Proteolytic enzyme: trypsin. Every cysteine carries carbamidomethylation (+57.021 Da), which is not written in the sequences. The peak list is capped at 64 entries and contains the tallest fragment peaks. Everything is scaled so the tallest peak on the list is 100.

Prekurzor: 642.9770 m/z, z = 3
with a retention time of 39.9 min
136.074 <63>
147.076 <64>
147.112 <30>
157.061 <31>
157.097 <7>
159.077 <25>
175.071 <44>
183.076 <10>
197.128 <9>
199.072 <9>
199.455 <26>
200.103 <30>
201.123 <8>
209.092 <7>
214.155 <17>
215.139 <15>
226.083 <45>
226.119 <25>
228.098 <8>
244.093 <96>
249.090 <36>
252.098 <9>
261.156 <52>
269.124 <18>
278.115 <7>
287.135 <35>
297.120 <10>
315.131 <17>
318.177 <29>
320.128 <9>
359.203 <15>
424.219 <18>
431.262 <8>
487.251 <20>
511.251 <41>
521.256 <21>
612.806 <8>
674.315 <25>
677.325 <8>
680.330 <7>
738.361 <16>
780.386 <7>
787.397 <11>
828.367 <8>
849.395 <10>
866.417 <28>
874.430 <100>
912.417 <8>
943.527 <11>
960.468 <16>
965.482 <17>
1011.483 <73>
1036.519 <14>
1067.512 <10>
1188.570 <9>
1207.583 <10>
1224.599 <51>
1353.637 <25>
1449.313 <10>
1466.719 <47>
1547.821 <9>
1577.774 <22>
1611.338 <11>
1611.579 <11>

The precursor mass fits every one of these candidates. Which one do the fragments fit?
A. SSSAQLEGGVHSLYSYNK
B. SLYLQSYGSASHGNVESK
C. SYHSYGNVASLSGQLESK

Choice A, SSSAQLEGGVHSLYSYNK.

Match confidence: 99%
Peak identities: 147.112 y1+ | 261.156 y2+ | 424.219 y3+ | 511.251 y4+ | 674.315 y5+ | 787.397 y6+ | 874.430 y7+ | 1011.483 y8+ | 1224.599 y11+ | 612.806 y11++ | 1353.637 y12+ | 677.325 y12++ | 1466.719 y13+ | 175.071 b2+ | 1207.583 y11-NH3+ | 157.061 b2-H2O+ | 244.093 b3-H2O+ | 315.131 b4-H2O+ | 147.076 a2+ | 157.097 internal GV | 159.077 internal SA | 200.103 internal AQ | 201.123 internal SL | 269.124 internal SAQ-H2O | 278.115 internal YN | 287.135 internal SAQ | 136.074 imm. Y